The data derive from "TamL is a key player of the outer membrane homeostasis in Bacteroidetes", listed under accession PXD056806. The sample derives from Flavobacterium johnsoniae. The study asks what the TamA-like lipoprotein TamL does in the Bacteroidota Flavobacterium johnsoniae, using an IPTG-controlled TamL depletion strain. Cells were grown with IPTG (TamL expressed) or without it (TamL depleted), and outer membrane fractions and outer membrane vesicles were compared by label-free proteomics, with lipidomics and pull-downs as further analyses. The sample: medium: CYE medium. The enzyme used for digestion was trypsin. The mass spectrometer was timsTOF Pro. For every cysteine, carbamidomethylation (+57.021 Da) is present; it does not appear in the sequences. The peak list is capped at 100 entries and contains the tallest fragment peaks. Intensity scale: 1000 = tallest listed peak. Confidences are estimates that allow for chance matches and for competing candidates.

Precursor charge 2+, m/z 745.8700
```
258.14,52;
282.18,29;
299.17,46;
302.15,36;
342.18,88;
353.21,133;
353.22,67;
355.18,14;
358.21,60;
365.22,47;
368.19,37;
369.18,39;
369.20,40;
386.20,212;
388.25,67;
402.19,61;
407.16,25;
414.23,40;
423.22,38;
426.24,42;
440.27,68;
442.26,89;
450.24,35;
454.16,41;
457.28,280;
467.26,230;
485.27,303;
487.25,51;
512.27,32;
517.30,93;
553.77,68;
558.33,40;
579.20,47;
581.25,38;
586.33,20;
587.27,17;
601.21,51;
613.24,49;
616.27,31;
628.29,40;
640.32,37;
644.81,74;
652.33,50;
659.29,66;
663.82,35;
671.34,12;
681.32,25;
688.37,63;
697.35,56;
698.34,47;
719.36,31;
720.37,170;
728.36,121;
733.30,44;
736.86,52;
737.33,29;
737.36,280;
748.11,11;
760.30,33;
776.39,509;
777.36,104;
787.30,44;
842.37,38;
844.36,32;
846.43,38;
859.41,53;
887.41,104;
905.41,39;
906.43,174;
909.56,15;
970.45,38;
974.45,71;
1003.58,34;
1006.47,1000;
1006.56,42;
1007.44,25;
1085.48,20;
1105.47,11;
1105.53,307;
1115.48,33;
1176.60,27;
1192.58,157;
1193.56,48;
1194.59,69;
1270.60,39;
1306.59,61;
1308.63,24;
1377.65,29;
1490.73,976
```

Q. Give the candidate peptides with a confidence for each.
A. IANSVTEGSDEIQK
Confidence in the match: very high
Runners-up: n/a

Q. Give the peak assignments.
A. 258.14: y2-NH3, 299.17: b3, 358.21: a4, 368.19: b4-H2O, 369.18: b4-NH3, 386.20: b4, 388.25: y3, 457.28: a5, 467.26: b5-H2O, 485.27: b5, 517.30: y4, 558.33: a6, 586.33: b6, 644.81: y12-H2O++, 697.35: b7-H2O, 698.34: b7-NH3, 719.36: y6, 736.86: parent-H2O++, 737.36: parent-NH3++, 776.39: y7, 859.41: b9, 887.41: y8-H2O, 905.41: y8, 974.45: b10, 1006.47: y9, 1085.48: b11-H2O, 1105.53: y10, 1192.58: y11, 1306.59: y12, 1377.65: y13, 1490.73: parent

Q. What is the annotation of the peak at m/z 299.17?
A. m/z 299.17 is due to b3, that is, the first 3 residues (IAN), charge 1+.